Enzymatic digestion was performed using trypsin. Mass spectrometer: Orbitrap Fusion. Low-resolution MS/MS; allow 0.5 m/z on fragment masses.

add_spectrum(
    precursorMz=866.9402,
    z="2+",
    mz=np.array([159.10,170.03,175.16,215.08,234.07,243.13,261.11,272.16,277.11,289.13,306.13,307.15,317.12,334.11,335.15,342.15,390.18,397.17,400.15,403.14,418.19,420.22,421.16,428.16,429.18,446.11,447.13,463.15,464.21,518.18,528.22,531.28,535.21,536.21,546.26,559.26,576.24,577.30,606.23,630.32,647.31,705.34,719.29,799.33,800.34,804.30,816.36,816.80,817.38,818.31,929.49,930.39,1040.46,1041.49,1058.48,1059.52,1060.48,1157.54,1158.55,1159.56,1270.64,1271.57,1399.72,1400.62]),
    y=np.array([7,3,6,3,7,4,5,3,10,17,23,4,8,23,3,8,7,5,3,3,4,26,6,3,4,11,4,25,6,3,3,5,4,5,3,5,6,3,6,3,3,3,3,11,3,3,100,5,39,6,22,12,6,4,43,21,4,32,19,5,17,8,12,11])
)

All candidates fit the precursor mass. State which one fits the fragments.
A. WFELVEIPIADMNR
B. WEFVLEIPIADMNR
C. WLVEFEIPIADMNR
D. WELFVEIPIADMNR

The answer is A, WFELVEIPIADMNR.

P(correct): 0.99
Interpreted peaks: y(1) (175.16), y(2)-NH3 (272.16), y(2) (289.13), a(2) (306.13), b(2)-NH3 (317.12), b(2) (334.11), y(3)-NH3 (403.14), y(3) (420.22), y(3) 13C (421.16), b(3)-NH3 (446.11), b(3)-NH3 13C (447.13), b(3) (463.15), b(3) 13C (464.21), y(4)-NH3 (518.18), y(4) (535.21), b(4)-NH3 (559.26), b(4) (576.24), b(4) 13C (577.30), y(5) (606.23), a(5) (647.31), y(6) (719.29), y(7)-NH3 (799.33), y(7)-NH3 13C (800.34), b(6) (804.30), y(7) (816.36), y(8) (929.49), y(8) 13C (930.39), y(9)-H2O (1040.46), y(9) (1058.48), y(9) 13C (1059.52), y(10) (1157.54), y(10) 13C (1158.55), y(11) (1270.64), y(11) 13C (1271.57), y(12) (1399.72), y(12) 13C (1400.62)